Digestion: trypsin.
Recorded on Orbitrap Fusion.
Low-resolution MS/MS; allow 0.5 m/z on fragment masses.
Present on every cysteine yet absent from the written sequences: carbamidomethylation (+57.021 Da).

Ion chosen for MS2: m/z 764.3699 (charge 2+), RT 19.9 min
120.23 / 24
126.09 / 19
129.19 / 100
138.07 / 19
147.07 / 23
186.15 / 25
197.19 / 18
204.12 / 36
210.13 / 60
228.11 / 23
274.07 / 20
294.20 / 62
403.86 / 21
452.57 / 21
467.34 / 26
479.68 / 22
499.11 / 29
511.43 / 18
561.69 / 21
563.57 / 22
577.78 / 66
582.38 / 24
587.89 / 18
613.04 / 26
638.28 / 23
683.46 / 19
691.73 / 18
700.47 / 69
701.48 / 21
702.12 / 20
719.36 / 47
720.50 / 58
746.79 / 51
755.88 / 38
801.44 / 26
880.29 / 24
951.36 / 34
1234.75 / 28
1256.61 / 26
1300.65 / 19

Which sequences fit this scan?
KVQYESSEPADFK
Estimated probability: 99%

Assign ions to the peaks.
147.07 is y(1), 294.20 is y(2), 880.29 is y(8), 1300.65 is y(11), 700.47 is y(12)(2+), 228.11 is b(2), 951.36 is b(8), 1234.75 is b(11), 129.19 is y(1)-18, 210.13 is b(2)-18, 120.23 is immonium F

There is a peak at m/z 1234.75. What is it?
m/z 1234.75 is identified as b(11), representing the first 11 residues (KVQYESSEPAD), charge 1+.

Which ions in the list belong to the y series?
y1, y2, y8, y11 and y12.